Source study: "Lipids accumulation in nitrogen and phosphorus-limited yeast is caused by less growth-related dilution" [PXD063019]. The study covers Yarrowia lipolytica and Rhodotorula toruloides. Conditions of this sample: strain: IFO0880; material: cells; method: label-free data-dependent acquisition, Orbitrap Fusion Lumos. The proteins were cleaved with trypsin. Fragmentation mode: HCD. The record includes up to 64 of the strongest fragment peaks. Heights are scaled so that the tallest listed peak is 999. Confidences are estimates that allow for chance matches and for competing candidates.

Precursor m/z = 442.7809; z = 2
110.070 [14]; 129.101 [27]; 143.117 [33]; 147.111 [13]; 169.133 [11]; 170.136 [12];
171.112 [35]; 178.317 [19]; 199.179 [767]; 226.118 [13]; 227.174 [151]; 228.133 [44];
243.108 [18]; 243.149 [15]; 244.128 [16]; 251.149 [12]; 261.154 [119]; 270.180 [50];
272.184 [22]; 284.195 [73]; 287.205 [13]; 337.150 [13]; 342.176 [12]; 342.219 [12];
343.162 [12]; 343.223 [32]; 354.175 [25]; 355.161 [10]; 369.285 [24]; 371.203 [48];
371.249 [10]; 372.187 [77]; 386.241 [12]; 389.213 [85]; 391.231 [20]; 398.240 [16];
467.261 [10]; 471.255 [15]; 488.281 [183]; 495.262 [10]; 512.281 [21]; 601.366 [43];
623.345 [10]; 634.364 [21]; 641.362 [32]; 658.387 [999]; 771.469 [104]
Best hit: LIGIVQNK
Confidence: very high
Modified residues: none; Molecular formula: C40H73N11O11; Calculated mass: 883.5491 Da; Precursor error: -2.1 ppm; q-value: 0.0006; Organism: Rhodotorula toruloides; Neutral mass: 883.547 Da
Assigned peaks: 129.101: y1-H2O, 143.117: int(IG-CO), 147.111: y1, 171.112: int(IG), 199.179: a2, 227.174: b2, 228.133: int(VQ), 243.108: int(QN), 244.128: y2-NH3, 261.154: y2, 270.180: int(GIV), 284.195: b3, 342.176: int(VQN), 371.203: y3-H2O, 372.187: y3-NH3, 386.241: y7(2+), 389.213: y3, 398.240: int(GIVQ), 471.255: y4-NH3, 488.281: y4, 601.366: y5, 641.362: y6-NH3, 658.387: y6, 771.469: y7